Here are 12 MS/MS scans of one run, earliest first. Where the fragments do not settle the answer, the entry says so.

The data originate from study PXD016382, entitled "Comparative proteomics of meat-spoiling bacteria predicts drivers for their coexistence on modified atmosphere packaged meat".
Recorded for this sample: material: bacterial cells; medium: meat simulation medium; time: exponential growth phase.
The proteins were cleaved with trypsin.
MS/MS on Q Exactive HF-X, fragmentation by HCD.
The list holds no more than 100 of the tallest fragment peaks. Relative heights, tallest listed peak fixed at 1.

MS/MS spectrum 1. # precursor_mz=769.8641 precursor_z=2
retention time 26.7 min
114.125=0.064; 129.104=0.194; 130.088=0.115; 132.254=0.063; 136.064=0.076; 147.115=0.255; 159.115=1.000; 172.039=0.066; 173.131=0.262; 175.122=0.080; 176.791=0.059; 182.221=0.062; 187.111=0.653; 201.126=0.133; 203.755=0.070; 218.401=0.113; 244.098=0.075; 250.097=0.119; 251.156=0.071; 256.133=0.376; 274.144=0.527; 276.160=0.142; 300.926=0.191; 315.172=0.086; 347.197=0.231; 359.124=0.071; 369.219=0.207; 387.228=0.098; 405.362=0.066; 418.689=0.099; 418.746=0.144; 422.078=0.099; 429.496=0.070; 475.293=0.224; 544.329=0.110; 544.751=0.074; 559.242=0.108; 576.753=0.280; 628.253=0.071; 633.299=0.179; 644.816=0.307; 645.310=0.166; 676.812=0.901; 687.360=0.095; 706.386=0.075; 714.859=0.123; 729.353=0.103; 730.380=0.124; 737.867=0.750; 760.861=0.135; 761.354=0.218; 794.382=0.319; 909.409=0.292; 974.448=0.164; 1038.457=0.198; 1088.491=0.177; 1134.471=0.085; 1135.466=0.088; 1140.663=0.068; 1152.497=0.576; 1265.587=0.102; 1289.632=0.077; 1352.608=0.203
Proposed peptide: SVSLNEDGM(ox)DKAEK (prob. 99%)
Annotation:
  129.104 y_1-H2O
  130.088 y_1-NH3
  147.115 y_1
  159.115 a_2
  173.131 internal SL-CO
  187.111 b_2
  201.126 internal SL
  244.098 internal NE
  256.133 b_3-H2O
  274.144 b_3
  276.160 y_2
  315.172 internal SLN
  347.197 y_3
  359.124 internal NED
  369.219 b_4-H2O
  387.228 b_4
  475.293 y_4
  544.751 y_10-CH4SO²⁺
  576.753 y_10²⁺
  633.299 y_11²⁺
  644.816 y_12-CH4SO²⁺
  676.812 y_12²⁺
  730.380 y_7-CH4SO
  737.867 p-CH4SO²⁺
  760.861 p-H2O²⁺
  761.354 p-NH3²⁺
  794.382 y_7
  909.409 y_8
  1038.457 y_9
  1135.466 y_10-NH3
  1152.497 y_10
  1265.587 y_11
  1352.608 y_12

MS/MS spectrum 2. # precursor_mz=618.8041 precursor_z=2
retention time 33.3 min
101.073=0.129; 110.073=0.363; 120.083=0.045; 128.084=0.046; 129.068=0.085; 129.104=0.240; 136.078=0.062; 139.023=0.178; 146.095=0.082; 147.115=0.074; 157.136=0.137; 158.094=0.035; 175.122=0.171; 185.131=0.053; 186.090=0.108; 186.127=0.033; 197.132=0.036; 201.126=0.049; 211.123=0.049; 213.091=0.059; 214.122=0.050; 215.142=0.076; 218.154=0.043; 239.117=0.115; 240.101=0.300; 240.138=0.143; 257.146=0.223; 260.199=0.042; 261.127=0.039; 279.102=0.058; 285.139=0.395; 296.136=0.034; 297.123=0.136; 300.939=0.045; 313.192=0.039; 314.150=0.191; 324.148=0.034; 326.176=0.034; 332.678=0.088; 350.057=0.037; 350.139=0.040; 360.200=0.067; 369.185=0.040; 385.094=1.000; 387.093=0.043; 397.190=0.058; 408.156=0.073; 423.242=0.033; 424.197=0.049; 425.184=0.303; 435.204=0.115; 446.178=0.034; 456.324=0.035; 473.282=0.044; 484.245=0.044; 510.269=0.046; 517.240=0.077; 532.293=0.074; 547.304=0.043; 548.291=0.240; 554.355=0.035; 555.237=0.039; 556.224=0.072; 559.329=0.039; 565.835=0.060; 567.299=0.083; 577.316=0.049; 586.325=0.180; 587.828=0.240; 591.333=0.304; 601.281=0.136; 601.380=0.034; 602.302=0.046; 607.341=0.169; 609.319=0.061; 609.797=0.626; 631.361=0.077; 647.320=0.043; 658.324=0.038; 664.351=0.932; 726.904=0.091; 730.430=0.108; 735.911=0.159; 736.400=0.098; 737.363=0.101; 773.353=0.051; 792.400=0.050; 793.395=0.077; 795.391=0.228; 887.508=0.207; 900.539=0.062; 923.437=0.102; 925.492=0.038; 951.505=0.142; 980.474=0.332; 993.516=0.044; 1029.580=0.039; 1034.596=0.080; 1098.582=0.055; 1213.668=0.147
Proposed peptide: QQGQMPGSTFR (prob. 99%)
Annotation:
  101.073 a_1
  120.083 immonium F
  158.094 y_1-NH3
  175.122 y_1
  239.117 b_2-H2O
  240.101 b_2-NH3
  296.136 b_3-H2O
  297.123 b_3-NH3
  314.150 b_3
  332.678 y_6²⁺
  423.242 y_3
  424.197 b_4-H2O
  425.184 b_4-NH3
  510.269 y_4
  555.237 b_5-H2O
  556.224 b_5-NH3
  567.299 y_5
  609.797 p-H2O²⁺
  647.320 y_6-NH3
  664.351 y_6
  795.391 y_7
  980.474 y_9

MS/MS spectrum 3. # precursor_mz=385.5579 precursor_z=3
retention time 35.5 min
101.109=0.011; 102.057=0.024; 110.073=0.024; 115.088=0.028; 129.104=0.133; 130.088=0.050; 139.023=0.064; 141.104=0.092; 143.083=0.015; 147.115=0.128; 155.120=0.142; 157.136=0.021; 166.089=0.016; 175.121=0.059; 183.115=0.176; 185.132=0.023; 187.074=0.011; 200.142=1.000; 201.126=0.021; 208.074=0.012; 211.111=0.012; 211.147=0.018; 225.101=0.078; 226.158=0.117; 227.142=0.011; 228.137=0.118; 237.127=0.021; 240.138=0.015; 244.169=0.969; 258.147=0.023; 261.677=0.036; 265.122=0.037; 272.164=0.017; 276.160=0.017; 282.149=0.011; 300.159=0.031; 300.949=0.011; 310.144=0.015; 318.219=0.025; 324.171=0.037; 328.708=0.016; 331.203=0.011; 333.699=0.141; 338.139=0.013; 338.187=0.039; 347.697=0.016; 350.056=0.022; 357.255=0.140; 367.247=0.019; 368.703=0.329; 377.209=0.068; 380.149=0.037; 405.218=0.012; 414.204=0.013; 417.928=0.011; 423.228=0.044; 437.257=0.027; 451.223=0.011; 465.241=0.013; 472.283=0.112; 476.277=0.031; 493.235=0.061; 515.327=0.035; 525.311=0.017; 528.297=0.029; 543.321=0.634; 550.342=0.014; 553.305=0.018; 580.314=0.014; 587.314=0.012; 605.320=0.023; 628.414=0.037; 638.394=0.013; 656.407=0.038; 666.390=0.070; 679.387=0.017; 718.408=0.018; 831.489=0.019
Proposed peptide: VSHLIEVTEK (prob. 90%)
Annotation:
  101.109 immonium K
  102.057 immonium E
  110.073 immonium H
  129.104 y_1-H2O
  130.088 y_1-NH3
  147.115 y_1
  258.147 y_2-H2O
  276.160 y_2
  324.171 b_3
  377.209 y_3
  437.257 b_4
  476.277 y_4
  528.297 y_9²⁺
  550.342 b_5
  587.314 y_5-H2O
  605.320 y_5
  679.387 b_6
  718.408 y_6
  831.489 y_7

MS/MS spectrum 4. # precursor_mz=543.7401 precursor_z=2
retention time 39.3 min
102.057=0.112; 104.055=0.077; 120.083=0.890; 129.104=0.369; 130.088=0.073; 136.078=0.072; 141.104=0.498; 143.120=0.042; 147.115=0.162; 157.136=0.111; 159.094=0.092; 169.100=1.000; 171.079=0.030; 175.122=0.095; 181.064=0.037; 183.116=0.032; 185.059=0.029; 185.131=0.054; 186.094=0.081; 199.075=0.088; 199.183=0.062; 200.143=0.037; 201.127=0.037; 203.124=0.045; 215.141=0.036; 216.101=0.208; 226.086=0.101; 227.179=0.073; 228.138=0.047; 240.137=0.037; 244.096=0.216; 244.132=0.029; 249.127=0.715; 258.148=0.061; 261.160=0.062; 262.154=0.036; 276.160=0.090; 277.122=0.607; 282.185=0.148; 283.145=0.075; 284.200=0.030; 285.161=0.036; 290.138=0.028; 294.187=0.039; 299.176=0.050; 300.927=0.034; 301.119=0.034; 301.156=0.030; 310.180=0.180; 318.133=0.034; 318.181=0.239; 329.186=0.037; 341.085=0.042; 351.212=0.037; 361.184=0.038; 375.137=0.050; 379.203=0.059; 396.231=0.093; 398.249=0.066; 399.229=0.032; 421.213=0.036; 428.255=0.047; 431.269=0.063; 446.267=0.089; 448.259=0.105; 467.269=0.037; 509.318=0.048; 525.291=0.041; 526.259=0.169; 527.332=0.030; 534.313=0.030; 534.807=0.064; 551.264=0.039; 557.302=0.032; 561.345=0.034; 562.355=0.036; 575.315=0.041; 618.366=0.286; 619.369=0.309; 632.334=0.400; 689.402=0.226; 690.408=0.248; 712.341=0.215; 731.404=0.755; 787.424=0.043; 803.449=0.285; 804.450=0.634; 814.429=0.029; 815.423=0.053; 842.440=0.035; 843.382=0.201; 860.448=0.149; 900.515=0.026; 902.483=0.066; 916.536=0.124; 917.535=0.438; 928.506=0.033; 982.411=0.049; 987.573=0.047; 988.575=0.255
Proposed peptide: NEMWSEYK (prob. 90%)
Annotation:
  102.057 immonium E
  104.055 immonium M
  129.104 y_1-H2O
  130.088 y_1-NH3
  136.078 immonium Y
  147.115 y_1
  159.094 immonium W
  216.101 a_2
  226.086 b_2-H2O
  244.096 b_2
  310.180 y_2
  375.137 b_3
  421.213 y_3-H2O
  526.259 y_4
  712.341 y_5
  843.382 y_6

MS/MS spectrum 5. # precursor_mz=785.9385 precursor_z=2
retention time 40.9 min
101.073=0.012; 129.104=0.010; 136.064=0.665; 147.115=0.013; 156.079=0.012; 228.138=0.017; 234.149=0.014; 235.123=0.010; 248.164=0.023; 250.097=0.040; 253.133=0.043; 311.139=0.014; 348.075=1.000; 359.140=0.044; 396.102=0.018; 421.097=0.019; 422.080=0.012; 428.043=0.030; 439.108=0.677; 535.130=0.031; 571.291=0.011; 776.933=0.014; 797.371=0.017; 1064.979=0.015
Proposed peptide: EGLRDPQIATLETK (prob. 60%); or something unlisted (prob. 40%)
Annotation:
  147.115 y_1
  248.164 y_2
  571.291 b_5
  776.933 p-H2O²⁺

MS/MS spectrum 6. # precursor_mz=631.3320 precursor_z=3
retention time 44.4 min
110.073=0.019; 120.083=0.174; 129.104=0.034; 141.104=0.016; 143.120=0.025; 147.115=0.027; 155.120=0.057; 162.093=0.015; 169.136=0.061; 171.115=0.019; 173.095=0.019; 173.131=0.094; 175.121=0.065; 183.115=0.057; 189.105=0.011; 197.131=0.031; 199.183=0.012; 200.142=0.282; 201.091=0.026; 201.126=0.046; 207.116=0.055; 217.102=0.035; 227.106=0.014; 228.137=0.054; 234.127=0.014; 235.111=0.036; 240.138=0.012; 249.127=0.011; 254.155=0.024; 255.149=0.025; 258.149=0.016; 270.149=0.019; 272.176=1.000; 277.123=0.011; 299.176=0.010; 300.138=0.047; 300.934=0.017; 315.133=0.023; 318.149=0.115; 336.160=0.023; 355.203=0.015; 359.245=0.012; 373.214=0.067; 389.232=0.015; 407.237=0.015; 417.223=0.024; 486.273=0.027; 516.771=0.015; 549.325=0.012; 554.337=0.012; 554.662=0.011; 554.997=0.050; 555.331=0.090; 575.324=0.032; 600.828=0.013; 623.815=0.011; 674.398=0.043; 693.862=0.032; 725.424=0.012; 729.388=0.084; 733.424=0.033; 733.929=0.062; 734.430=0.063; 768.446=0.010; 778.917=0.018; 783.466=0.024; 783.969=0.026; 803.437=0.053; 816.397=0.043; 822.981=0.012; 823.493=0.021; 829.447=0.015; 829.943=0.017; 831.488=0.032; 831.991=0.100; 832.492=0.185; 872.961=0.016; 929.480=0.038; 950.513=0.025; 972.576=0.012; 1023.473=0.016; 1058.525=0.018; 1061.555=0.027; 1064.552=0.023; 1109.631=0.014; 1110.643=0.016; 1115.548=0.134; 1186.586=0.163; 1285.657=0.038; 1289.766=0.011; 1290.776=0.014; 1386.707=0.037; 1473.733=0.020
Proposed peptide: FSTVAGELGSADTLRDPR (prob. 90%)
Annotation:
  120.083 immonium F
  175.121 y_1
  207.116 a_2
  217.102 b_2-H2O
  228.137 internal VAG
  235.111 b_2
  240.138 internal LGS-H2O
  255.149 y_2-NH3
  258.149 internal LGS
  272.176 y_2
  318.149 b_3-H2O
  336.160 b_3
  417.223 b_4-H2O
  486.273 internal DTLR
  600.828 y_11²⁺
  693.862 y_13²⁺
  729.388 y_14²⁺
  778.917 y_15²⁺
  829.447 y_16²⁺
  829.943 y_16²⁺ iso1
  872.961 y_17²⁺
  1386.707 y_13

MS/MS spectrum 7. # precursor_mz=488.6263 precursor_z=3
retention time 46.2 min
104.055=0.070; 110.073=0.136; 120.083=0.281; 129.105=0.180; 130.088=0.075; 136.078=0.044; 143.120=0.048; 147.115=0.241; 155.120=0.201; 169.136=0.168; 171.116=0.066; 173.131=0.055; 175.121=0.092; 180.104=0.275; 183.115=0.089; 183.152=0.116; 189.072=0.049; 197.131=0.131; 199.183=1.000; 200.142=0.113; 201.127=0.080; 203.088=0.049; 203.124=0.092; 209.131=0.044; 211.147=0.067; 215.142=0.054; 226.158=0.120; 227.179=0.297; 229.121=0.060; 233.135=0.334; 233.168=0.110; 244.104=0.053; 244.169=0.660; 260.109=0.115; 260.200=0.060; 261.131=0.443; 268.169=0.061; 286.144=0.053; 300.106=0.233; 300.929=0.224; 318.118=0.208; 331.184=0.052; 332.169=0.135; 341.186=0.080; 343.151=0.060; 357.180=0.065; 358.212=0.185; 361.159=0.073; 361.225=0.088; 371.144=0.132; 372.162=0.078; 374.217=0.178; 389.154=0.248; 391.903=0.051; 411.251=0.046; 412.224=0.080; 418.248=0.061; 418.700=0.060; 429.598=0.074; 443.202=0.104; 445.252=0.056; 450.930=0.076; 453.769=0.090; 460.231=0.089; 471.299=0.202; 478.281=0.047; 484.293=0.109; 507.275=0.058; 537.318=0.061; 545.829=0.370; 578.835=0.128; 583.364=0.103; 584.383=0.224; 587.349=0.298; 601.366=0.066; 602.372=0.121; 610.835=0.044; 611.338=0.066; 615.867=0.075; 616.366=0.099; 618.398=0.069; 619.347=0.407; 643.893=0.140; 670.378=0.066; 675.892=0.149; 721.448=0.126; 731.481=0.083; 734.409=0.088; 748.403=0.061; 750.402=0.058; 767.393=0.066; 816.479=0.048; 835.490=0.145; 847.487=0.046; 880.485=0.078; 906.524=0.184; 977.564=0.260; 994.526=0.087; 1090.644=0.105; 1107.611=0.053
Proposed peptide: ILM(ox)LAANHILNPK (prob. 99%)
Annotation:
  104.055 immonium M
  110.073 immonium H
  129.105 y_1-H2O
  130.088 y_1-NH3
  147.115 y_1
  199.183 a_2
  226.158 y_2-H2O
  227.179 b_2
  233.135 internal LM(ox)-CO
  244.169 y_2
  261.131 internal LM(ox)
  332.169 internal M(ox)LA
  341.186 y_3-NH3
  358.212 y_3
  361.225 y_6²⁺
  374.217 b_3
  418.248 y_7²⁺
  445.252 y_8-NH3²⁺
  450.930 y_12³⁺
  453.769 y_8²⁺
  471.299 y_4
  478.281 internal NHIL
  537.318 y_10-NH3²⁺
  545.829 y_10²⁺
  584.383 y_5
  587.349 y_11-CH4SO²⁺
  610.835 y_11-NH3²⁺
  611.338 y_11-NH3²⁺ iso1
  619.347 y_11²⁺
  643.893 y_12-CH4SO²⁺
  675.892 y_12²⁺
  721.448 y_6
  816.479 b_8-CH4SO
  835.490 y_7
  880.485 b_8
  906.524 y_8
  977.564 y_9
  1090.644 y_10

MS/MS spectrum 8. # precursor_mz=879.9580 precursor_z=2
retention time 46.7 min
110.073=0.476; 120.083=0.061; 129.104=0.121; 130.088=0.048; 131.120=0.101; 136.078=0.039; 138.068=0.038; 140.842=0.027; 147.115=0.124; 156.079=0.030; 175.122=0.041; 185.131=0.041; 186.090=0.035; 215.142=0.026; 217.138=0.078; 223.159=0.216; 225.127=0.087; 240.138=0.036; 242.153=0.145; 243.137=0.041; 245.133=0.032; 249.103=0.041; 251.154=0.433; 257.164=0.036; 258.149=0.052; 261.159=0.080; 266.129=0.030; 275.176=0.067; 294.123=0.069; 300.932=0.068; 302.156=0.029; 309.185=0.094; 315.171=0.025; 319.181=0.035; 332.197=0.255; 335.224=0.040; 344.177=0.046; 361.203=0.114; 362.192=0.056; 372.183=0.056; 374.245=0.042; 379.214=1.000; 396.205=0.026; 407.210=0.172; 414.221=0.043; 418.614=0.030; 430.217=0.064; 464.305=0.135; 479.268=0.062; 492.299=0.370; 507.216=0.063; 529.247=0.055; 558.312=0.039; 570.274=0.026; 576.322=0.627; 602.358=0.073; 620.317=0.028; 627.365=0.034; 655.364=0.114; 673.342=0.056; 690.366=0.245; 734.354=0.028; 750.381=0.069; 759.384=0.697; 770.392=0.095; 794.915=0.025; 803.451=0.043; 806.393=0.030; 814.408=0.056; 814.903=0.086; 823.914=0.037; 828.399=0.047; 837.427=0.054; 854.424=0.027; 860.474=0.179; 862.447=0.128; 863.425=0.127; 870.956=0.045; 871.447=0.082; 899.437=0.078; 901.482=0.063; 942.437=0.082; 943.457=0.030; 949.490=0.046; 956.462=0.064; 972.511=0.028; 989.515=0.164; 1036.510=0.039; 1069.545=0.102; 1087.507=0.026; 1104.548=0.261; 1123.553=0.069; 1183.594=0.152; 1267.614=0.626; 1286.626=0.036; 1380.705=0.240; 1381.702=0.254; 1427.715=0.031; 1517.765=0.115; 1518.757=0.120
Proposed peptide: LQHLYDEGINPFGQK (prob. 99%)
Annotation:
  110.073 immonium H
  120.083 immonium F
  129.104 y_1-H2O
  130.088 y_1-NH3
  136.078 immonium Y
  147.115 y_1
  186.090 internal GQ
  217.138 internal PF-CO
  223.159 internal HL-CO
  225.127 b_2-NH3
  242.153 b_2
  245.133 internal PF
  251.154 internal HL
  257.164 y_2-H2O
  258.149 y_2-NH3
  266.129 internal QH
  275.176 y_2
  302.156 internal PFG
  315.171 y_3-NH3
  332.197 y_3
  361.203 b_3-H2O
  379.214 b_3
  414.221 internal HLY
  430.217 internal PFGQ
  464.305 a_4
  479.268 y_4
  492.299 b_4
  529.247 internal HLYD
  576.322 y_5
  655.364 b_5
  673.342 y_6-NH3
  690.366 y_6
  734.354 b_13-NH3²⁺
  750.381 y_13-H2O²⁺
  759.384 y_13²⁺
  770.392 b_6
  803.451 y_7
  814.408 y_14-H2O²⁺
  814.903 y_14-NH3²⁺
  860.474 y_8
  870.956 p-H2O²⁺
  871.447 p-NH3²⁺
  899.437 b_7
  956.462 b_8
  989.515 y_9
  1069.545 b_9
  1104.548 y_10
  1183.594 b_10
  1267.614 y_11
  1380.705 y_12
  1381.702 y_12 iso1
  1427.715 b_12
  1517.765 y_13
  1518.757 y_13 iso1

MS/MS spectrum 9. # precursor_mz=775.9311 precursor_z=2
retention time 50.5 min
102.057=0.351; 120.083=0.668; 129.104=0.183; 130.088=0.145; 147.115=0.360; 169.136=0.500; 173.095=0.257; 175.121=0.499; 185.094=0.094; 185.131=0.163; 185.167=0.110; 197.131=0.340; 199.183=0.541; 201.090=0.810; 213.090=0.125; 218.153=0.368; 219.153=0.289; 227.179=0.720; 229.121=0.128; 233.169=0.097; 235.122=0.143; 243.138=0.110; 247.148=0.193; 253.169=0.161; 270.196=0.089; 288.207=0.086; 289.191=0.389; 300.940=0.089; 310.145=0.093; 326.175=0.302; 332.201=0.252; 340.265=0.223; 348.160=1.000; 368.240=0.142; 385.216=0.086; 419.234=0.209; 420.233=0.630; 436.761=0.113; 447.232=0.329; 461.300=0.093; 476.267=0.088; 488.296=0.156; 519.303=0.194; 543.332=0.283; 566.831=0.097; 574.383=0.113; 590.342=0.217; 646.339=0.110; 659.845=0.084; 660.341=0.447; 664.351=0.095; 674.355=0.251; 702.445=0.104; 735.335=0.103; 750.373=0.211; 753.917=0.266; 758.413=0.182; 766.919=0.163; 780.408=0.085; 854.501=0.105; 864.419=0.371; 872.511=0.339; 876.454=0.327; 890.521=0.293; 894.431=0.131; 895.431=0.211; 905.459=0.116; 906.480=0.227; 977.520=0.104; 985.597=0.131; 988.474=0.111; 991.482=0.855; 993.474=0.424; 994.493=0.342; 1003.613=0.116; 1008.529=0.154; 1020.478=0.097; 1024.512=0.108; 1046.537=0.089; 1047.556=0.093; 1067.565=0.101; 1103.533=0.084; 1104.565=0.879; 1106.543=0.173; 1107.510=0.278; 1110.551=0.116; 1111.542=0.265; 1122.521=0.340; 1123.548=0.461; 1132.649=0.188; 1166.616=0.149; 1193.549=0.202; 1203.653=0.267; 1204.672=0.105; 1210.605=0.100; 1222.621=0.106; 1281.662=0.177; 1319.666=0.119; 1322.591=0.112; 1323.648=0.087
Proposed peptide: IRDVFTFEGTPIR (prob. 90%)
Annotation:
  102.057 immonium E
  120.083 immonium F
  175.121 y_1
  253.169 b_2-NH3
  270.196 b_2
  288.207 y_2
  543.332 y_5
  766.919 p-H2O²⁺
  1008.529 b_8
  1067.565 y_9
  1281.662 y_11
Apparently also in the isolation window: AEFVIDTTGEALER (2+), giving b_2 201.090, b_3 348.160, b_4 447.232, y_6 674.355, y_8 876.454, y_9 991.482, y_10 1104.565

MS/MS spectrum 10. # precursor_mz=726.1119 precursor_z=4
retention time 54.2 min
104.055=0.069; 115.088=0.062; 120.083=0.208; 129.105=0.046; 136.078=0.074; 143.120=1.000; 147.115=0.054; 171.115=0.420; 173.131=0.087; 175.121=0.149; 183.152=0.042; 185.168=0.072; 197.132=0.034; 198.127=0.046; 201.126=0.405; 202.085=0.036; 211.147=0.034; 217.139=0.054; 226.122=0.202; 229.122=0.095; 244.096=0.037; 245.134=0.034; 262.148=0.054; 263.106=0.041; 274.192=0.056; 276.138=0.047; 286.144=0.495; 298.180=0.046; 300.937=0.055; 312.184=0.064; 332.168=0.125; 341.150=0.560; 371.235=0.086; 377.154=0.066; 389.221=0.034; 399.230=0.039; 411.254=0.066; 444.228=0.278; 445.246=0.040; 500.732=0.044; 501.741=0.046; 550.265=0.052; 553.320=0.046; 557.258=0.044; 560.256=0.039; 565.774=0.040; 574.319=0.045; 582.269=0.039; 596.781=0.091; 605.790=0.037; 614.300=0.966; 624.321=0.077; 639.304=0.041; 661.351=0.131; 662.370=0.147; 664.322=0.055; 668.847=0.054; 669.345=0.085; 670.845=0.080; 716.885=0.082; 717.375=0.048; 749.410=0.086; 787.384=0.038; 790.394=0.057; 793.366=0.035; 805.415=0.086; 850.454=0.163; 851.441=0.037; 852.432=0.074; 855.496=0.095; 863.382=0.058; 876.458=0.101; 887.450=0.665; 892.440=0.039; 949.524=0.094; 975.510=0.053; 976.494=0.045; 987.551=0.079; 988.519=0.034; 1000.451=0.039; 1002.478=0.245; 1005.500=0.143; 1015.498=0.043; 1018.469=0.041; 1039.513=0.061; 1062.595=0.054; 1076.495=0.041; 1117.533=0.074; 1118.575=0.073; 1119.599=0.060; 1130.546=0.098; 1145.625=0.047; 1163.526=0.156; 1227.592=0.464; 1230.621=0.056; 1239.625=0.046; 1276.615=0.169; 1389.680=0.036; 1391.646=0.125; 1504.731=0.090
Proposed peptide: GLDISNVSHVYNFDIPQDPESYVHR (prob. 99%)
Annotation:
  120.083 immonium F
  136.078 immonium Y
  143.120 a_2
  171.115 b_2
  173.131 internal IS-CO
  175.121 y_1
  183.152 internal IP-CO
  198.127 internal PQ-CO
  201.126 internal IS
  202.085 internal SN
  211.147 internal IP
  226.122 internal PQ
  229.122 internal LD
  244.096 internal QD
  263.106 internal FD
  286.144 b_3
  312.184 y_2
  341.150 internal PQD
  371.235 a_4
  377.154 internal NFD
  399.230 b_4
  411.254 y_3
  444.228 y_7²⁺
  501.741 y_8²⁺
  557.258 y_9-NH3²⁺
  565.774 y_9²⁺
  574.319 y_4
  605.790 y_10-NH3²⁺
  614.300 y_10²⁺
  661.351 y_5
  670.845 y_11²⁺
  790.394 y_6
  887.450 y_7
  1002.478 y_8
  1130.546 y_9
  1227.592 y_10
Apparently also in the isolation window: KMDEQGIESVLVTSPYNLR (3+), giving y_5 662.370, y_6 749.410, y_7 850.454, y_8 949.524, b_9 1018.469, b_10 1117.533, b_11 1230.621

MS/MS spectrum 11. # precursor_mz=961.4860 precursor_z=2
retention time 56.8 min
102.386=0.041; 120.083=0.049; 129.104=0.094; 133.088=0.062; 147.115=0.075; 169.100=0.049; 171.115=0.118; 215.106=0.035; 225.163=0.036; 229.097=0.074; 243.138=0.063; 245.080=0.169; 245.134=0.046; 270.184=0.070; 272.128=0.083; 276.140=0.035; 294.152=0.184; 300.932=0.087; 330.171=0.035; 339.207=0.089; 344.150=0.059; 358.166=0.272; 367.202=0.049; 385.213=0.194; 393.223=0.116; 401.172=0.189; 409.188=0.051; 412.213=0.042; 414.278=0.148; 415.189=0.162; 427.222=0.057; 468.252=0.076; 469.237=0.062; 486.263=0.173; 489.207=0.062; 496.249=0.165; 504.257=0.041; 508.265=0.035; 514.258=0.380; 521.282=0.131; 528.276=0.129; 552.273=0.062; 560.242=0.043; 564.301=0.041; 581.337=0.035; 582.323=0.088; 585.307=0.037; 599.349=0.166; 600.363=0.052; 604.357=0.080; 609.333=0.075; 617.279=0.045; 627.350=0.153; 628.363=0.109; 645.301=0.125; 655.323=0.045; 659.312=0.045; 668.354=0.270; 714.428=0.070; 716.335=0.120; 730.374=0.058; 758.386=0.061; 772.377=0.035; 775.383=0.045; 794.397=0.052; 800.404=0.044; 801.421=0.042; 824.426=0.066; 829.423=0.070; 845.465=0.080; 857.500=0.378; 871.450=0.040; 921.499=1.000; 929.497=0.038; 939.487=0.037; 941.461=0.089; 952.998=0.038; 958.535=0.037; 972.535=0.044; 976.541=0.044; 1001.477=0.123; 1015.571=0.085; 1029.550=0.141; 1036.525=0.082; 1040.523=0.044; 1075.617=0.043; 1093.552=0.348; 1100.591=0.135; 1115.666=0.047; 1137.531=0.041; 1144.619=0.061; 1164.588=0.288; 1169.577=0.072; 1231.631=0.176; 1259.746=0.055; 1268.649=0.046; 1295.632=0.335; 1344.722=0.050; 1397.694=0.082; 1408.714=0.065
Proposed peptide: IGVDEIMAGDPGVFQVM(ox)K (prob. 99%)
Annotation:
  120.083 immonium F
  129.104 y_1-H2O
  147.115 y_1
  171.115 b_2
  215.106 internal VD
  243.138 internal EI
  245.080 internal DE
  245.134 internal IM
  270.184 b_3
  272.128 internal GVD
  276.140 y_2-H2O
  294.152 y_2
  344.150 internal VDE
  358.166 internal DEI
  367.202 b_4-H2O
  385.213 b_4
  393.223 y_3
  401.172 internal GVDE
  486.263 a_5
  489.207 internal DEIM
  496.249 b_5-H2O
  504.257 y_4-NH3
  514.258 b_5
  521.282 y_4
  599.349 a_6
  604.357 y_5-CH4SO
  609.333 b_6-H2O
  627.350 b_6
  668.354 y_5
  758.386 b_7
  829.423 b_8
  857.500 y_8-CH4SO
  921.499 y_8
  972.535 y_9-CH4SO
  1001.477 b_10
  1029.550 y_10-CH4SO
  1036.525 y_9
  1093.552 y_10
  1100.591 y_11-CH4SO
  1137.531 b_12-H2O
  1164.588 y_11
  1231.631 y_12-CH4SO
  1295.632 y_12
  1344.722 y_13-CH4SO
  1408.714 y_13

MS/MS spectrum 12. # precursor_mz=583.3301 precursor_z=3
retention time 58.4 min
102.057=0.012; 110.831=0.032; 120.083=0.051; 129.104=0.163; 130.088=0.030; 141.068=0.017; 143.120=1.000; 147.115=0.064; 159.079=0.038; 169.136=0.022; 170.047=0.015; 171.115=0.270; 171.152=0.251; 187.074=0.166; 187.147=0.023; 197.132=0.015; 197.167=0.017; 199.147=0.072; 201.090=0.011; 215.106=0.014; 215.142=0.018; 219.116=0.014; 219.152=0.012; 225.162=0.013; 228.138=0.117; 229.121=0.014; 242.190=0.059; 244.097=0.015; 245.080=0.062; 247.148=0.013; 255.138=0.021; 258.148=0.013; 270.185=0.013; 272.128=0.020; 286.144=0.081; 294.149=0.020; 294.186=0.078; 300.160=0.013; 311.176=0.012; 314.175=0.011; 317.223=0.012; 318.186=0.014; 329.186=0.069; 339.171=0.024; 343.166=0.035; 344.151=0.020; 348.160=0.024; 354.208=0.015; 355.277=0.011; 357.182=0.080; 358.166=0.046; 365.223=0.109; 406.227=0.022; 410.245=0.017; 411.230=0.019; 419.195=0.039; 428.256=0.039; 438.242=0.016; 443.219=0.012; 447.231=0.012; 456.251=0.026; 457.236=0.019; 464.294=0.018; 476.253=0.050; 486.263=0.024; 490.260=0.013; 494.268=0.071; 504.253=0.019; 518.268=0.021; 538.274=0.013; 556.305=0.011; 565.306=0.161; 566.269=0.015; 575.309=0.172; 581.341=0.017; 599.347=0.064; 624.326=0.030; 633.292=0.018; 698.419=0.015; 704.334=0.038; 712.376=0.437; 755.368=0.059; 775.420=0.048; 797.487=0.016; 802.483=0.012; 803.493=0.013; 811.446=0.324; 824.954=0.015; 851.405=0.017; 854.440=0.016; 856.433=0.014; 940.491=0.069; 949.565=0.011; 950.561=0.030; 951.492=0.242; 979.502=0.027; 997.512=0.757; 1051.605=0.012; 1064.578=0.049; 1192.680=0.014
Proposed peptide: VVDELKIPVMC(cam)FGLK (prob. 99%)
Annotation:
  102.057 immonium E
  120.083 immonium F
  129.104 y_1-H2O
  130.088 y_1-NH3
  147.115 y_1
  171.152 a_2
  199.147 b_2
  242.190 y_2-H2O
  314.175 b_3
  317.223 y_3
  443.219 b_4
  464.294 y_4
  476.253 y_8²⁺
  556.305 b_5
  624.326 y_5
  755.368 y_6
  775.420 y_13²⁺
  797.487 b_7
  824.954 y_14²⁺
  854.440 y_7
  951.492 y_8
  1064.578 y_9
  1192.680 y_10
Apparently also in the isolation window: GIGEVFAEAFK (2+), giving b_2 171.115, b_3 228.138, y_2 294.186, b_4 357.182, y_3 365.223, b_5 456.251, y_4 494.268, y_5 565.306, y_6 712.376, y_7 811.446, y_8 940.491, y_9 997.512